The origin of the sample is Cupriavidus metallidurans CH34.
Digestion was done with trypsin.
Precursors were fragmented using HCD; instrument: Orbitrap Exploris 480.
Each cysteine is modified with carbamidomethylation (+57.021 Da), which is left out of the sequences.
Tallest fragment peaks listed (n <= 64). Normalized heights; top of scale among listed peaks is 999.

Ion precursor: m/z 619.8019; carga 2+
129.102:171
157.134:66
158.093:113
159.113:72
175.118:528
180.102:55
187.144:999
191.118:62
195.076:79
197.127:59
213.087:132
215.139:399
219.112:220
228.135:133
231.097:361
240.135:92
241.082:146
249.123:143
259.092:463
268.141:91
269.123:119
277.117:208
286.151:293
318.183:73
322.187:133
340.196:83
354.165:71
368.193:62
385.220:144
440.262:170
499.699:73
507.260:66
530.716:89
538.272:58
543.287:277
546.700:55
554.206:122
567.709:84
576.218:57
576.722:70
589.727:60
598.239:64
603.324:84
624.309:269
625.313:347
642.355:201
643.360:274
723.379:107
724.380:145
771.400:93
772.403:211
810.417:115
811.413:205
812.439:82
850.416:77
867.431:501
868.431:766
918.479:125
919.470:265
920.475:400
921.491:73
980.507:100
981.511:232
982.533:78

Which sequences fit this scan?
EEIGSVSTNFR, 99%

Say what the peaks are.
* 158.093 = y1-NH3
* 175.118 = y1
* 231.097 = a2
* 241.082 = b2-H2O
* 259.092 = b2
* 322.187 = y2
* 354.165 = b3-H2O
* 624.309 = y5
* 723.379 = y6
* 810.417 = y7
* 867.431 = y8
* 980.507 = y9

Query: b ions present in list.
b2.

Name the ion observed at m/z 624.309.
The peak at m/z 624.309 is assigned to y5, which represents the last 5 residues (STNFR), charge 1+.

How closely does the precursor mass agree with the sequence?
Referenced to the computed m/z of 619.8042, the error is -3.7 ppm.